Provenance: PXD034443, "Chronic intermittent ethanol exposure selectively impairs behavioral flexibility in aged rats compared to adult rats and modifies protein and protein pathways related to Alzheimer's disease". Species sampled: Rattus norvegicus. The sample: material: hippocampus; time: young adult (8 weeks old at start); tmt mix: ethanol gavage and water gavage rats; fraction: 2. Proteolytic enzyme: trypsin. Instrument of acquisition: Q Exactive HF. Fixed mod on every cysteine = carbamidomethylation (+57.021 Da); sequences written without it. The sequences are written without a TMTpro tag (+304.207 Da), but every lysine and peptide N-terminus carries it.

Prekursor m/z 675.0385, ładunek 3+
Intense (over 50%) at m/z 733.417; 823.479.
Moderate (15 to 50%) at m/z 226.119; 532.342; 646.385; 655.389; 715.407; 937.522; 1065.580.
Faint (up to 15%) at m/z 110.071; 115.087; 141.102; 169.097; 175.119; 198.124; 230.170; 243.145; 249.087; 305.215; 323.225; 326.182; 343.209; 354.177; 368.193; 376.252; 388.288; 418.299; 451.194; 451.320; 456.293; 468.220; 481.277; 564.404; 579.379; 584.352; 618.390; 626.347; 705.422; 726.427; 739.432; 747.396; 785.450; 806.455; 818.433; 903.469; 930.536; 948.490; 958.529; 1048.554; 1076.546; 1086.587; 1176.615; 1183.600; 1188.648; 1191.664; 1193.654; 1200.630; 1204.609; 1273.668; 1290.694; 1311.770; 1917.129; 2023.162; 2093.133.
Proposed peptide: LNNSPQQNPAAQLPAR
Confidence: almost certain
PTMs: only the fixed ones
Elemental formula: C80[13C]7H144N26[15N]2O27
Calculated mass: 2022.0931 Da
Error: +0.3 ppm
Explained intensity: 75%
Cleavages seen: 13 of 15
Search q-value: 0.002
Specificity: one end was not made by the enzyme
Stretches of unproven order: P5-Q6, P14-A15
Peak assignments: 823.479 y8; 733.417 b4; 646.385 b3; 937.522 y9; 655.389 y6; 1065.580 y10; 715.407 b4-H2O; 532.342 b2; 226.119 int. PQ; 705.422 a4; 726.427 y7; 343.209 y3; 958.529 b6; 418.299 b1; 305.215 whole tag; 354.177 int. PQQ; 584.352 y5; 175.119 y1; 1048.554 y10-NH3; 1290.694 y12; 456.293 y4; 326.182 y3-NH3; 1200.630 b8; 1086.587 b7; 930.536 a6; 368.193 int. PAAQ; 169.097 int. PA; 1176.615 y11-NH3; 468.220 int. PQQN; 141.102 int. PA-CO; 481.277 int. PAAQL; 806.455 y8-NH3; 1273.668 y12-NH3; 198.124 int. PQ-CO; 618.390 a3; 1183.600 b8-NH3